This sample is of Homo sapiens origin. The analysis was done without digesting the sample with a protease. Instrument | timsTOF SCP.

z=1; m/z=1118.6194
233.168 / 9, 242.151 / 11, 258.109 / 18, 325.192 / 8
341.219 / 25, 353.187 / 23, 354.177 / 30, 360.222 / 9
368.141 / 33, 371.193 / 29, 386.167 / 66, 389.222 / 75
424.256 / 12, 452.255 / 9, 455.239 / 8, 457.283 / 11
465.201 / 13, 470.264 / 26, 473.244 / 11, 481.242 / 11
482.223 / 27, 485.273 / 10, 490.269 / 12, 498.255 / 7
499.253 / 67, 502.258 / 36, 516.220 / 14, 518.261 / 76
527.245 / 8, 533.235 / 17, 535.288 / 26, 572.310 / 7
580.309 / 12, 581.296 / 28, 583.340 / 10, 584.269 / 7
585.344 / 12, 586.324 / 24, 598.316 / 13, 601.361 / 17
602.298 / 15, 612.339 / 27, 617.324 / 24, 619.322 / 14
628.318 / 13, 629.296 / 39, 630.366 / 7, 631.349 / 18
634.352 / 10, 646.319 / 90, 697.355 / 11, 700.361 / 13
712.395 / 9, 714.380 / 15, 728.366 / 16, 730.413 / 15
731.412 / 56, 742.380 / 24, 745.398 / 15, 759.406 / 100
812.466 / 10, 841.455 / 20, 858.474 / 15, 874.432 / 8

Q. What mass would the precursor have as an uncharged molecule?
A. 1117.612 Da, the result of (m/z minus 1.00728) times 1.

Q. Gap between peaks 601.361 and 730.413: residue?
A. They sit 129.052 apart, and that matches glutamate (E) (residue mass 129.043).

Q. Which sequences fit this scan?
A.
1. FLQEQLVEL - 99%

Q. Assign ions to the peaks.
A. b6 = 759.406, b5 = 646.319, b4 = 518.261, b3 = 389.222, int. LQEQ = 499.253, int. QEQ = 386.167, a6 = 731.412, b5-NH3 = 629.296, int. LQE = 371.193, int. EQLV = 470.264, int. QLV = 341.219, b6-NH3 = 742.380, int. LQE-H2O = 353.187, b7-NH3 = 841.455, y5 = 601.361, y6 = 730.413, b7 = 858.474, b5-H2O = 628.318, a4 = 490.269, y5-H2O = 583.340, y6-H2O = 712.395, a2 = 233.168, y3 = 360.222

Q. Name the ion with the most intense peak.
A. The signal at m/z 759.406 is annotated b6: the first 6 residues (FLQEQL), charge 1+.

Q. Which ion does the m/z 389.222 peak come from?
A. The ion at m/z 389.222 is b3, corresponding to the first 3 residues (FLQ), charge 1+.

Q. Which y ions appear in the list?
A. y3, y5 and y6.